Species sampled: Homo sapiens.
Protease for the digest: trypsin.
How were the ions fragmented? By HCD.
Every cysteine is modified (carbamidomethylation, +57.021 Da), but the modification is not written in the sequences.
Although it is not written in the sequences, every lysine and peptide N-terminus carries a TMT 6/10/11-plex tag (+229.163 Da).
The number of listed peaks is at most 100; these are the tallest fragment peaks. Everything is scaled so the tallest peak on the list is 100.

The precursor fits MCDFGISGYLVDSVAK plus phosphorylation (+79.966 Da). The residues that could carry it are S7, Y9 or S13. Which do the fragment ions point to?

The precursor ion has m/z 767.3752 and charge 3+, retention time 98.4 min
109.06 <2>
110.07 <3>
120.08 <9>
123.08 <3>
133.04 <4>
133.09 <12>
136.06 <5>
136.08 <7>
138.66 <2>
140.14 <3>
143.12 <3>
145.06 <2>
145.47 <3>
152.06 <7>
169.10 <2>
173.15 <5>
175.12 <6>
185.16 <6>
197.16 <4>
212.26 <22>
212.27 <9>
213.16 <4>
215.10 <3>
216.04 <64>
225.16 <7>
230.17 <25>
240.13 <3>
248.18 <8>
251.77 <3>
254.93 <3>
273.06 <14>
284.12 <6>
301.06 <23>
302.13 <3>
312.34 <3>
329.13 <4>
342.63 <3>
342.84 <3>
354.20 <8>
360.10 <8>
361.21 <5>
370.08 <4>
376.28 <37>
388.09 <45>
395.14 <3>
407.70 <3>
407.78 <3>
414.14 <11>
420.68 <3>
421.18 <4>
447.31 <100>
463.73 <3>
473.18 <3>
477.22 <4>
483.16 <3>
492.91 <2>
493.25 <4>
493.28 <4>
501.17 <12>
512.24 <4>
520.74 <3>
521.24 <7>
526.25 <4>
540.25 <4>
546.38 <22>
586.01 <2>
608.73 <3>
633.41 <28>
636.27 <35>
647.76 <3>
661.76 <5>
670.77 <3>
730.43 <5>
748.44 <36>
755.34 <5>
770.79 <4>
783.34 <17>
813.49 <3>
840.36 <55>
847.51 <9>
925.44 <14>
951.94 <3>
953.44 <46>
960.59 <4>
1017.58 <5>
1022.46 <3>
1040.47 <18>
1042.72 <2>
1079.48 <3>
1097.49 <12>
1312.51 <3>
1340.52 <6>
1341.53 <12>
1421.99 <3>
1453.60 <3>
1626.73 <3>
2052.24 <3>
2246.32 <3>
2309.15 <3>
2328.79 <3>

Looking at b7 at 1040.47 and b8 at 1097.49, the match is with Y9, not with S7. The ions y4 at 633.41, y5 at 748.44 and y6 at 847.51 fit Y9 and not S13. Y9 is the site: MCDFGISGY[Phospho]LVDSVAK.

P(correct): 99%
Annotation:
- 447.31: y2
- 216.04: immonium Y(ph)
- 840.36: b5
- 953.44: b6
- 388.09: int SGY[Phospho]
- 376.28: y1
- 748.44: y5
- 636.27: b3
- 633.41: y4
- 230.17: whole tag
- 301.06: int GY[Phospho]
- 546.38: y3
- 1040.47: b7
- 783.34: b4
- 925.44: a6
- 273.06: int GY[Phospho]-CO
- 1097.49: b8
- 501.17: int ISGY[Phospho]
- 414.14: int GY[Phospho]L
- 120.08: immonium F
- 847.51: y6
- 521.24: b2
- 136.08: immonium Y
- 1340.52: b9
- 185.16: int LV-CO
- 284.12: int VDS-H2O
- 361.21: b1
- 730.43: y5-H2O
- 755.34: a4
- 213.16: int LV
- 493.25: a2
- 960.59: y7
- 133.04: immonium C(cam)
- 370.08: int SGY[Phospho]-H2O
- 215.10: int VD
- 1079.48: b8-H2O
- 1022.46: b7-H2O
- 302.13: int VDS
- 1453.60: b10
- 145.06: int SG